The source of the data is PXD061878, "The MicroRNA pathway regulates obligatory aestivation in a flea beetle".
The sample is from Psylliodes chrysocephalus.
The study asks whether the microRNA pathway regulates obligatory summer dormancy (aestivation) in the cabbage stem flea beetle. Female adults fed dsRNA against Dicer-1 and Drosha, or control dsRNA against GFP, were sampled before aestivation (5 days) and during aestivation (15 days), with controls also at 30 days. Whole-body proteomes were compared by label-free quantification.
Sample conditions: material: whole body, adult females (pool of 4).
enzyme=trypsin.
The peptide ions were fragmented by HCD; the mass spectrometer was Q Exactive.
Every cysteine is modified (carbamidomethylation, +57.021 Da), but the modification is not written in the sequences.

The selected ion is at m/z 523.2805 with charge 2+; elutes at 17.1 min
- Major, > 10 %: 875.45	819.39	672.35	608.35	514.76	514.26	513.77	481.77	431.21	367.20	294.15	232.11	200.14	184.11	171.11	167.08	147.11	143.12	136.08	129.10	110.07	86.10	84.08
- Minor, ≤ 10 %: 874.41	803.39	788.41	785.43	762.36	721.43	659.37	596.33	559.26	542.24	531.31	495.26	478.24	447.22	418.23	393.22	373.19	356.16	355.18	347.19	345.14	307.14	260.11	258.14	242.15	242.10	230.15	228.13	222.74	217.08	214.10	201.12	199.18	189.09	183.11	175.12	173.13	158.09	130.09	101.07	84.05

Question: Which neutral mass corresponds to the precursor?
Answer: Computed: 1044.546 Da. Method: (m/z − 1.00728) × 2.

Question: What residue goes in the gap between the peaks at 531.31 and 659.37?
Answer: Gap 128.06: glutamine (Q), residue mass 128.06.

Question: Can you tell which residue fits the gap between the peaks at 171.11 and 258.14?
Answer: Gap 87.03: serine (S), residue mass 87.03.

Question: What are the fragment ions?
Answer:
mz,ion
143.12,a2
86.10,immonium L/I
875.45,y8
171.11,b2
129.10,y1-H2O
147.11,y1
84.08,immonium K-NH3
101.07,immonium Q
130.09,y1-NH3
347.19,y3
659.37,y6
418.23,y4
531.31,y5
84.05,immonium E-H2O
788.41,y7
258.14,b3
230.15,a3
345.14,internal SEQ

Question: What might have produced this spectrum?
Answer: AVSEQLAAEK, 0.99

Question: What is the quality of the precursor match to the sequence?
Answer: m/z calculated: 523.2798. Resulting error: +1.2 ppm.

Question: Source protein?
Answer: Myosin heavy chain, non-muscle (PSYICH_LOCUS2261, A0A9P0CKH4), residues 1471 to 1480.